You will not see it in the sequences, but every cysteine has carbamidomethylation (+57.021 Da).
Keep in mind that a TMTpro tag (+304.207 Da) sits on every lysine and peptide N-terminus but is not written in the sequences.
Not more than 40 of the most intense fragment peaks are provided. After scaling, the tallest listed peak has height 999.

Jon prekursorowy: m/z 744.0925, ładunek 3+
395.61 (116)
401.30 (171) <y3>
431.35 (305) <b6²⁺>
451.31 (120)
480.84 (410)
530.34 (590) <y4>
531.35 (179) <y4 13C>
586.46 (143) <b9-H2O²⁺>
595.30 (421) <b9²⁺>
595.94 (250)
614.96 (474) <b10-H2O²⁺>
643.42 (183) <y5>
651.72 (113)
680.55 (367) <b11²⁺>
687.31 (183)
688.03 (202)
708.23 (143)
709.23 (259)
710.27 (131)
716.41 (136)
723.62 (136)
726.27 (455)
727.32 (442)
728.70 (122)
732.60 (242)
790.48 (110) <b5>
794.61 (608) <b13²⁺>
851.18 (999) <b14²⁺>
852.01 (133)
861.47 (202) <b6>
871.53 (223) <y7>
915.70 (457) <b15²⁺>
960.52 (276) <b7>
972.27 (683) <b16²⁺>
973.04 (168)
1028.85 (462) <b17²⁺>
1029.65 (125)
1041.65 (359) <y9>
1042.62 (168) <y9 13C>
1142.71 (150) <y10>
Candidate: AADVEAVQTGLDLLEILR
Est. probability: 0.90
Alternative assignments: n/a
Elemental formula: C92[13C]7H169N23[15N]2O32
Theoretical neutral mass: 2229.2541 Da
Error: +0.7 ppm
Intensity explained: 66%
Bond coverage: 11 of 17
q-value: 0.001
From protein: 2',3'-cyclic-nucleotide 3'-phosphodiesterase (CNP, P09543)
Location: 336-353
Stretches of unproven order: A1-E5, G10-L11, D12-L13

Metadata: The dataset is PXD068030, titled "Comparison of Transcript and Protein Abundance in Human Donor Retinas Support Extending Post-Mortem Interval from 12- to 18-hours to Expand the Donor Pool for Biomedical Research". The biological material was derived from Homo sapiens. Sample details: material: retina (macular punch inferior to fovea); mixed in multiplex: post-mortem interval 12 h and 18 h, 7 donors; fraction: high pH fraction 27% acetonitrile. enzyme=trypsin. Fragmentation: CID; instrument: Orbitrap Eclipse. Low-resolution MS/MS; allow 0.5 m/z on fragment masses.